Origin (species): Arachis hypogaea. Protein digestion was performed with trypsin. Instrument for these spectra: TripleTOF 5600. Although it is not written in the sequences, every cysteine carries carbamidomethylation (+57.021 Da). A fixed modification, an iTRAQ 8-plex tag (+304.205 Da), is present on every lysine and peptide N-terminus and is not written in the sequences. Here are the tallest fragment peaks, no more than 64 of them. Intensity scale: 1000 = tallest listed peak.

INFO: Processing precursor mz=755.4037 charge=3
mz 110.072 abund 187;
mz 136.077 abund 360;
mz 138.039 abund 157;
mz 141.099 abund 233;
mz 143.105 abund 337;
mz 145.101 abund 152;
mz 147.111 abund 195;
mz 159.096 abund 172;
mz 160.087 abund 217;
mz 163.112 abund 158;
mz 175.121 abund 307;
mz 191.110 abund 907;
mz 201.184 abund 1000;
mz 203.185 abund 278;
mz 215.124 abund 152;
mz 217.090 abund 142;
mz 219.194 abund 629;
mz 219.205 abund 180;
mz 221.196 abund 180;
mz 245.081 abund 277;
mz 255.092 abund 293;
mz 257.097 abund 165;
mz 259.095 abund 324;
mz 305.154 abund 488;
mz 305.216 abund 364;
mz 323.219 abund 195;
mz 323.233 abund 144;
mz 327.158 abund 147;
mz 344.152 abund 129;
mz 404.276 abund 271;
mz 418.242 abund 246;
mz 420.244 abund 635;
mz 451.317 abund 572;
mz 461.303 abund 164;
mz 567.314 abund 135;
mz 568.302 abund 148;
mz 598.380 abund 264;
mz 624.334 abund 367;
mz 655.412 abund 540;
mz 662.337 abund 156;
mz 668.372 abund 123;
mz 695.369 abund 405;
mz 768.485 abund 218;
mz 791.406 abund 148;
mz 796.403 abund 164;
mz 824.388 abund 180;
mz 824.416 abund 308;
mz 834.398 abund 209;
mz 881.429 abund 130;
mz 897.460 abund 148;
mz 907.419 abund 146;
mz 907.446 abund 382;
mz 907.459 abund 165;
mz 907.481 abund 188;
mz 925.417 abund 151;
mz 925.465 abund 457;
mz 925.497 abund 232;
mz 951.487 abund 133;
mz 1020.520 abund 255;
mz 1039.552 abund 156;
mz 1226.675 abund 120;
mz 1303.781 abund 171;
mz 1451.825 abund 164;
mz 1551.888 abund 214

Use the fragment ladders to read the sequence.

Precursor m/z = 755.4037, charge = 3+, neutral mass = 2263.189 Da.

Reading the y ions from the C-terminus, with water plus a proton (19.018) as the start:
y1 451.317: +432.299 = K(+304.21)
y2 598.380: +147.063 = F
y3 655.412: +57.032 = G
y4 768.485: +113.073 = L/I
Difference between MH+ and the last y ion: 1495.71 = a gap, not read here

b ladder, read from the N-terminal end, beginning with a proton (1.007):
b1 420.244: +419.237 = D with the terminal +304.21
b2 567.314: +147.070 = F
b3 624.334: +57.020 = G
b4 695.369: +71.035 = A
b5 824.416: +129.047 = E
b6 925.465: +101.049 = T

Given the precursor mass, the b ion at 925.465 and the y ion at 768.485 break bonds that are 571.25 apart: a gap, not read here

So far the sequence reads DFGAET[571.25 Da]LGFK, with masses in place of the unread parts. I and L are not distinguished.

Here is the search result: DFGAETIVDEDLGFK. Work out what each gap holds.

571.25 Da is IVDED, whose residues add up to 571.249.
The whole peptide comes to 2263.183 Da, against 2263.189 measured.

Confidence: 0.99
Peaks accounted for: 451.317 [y1], 598.380 [y2], 655.412 [y3], 768.485 [y4], 1226.675 [y8], 420.244 [b1], 567.314 [b2], 624.334 [b3], 695.369 [b4], 824.416 [b5], 925.465 [b6], 907.446 [b6-H2O], 1020.520 [b7-H2O], 305.216 [whole tag]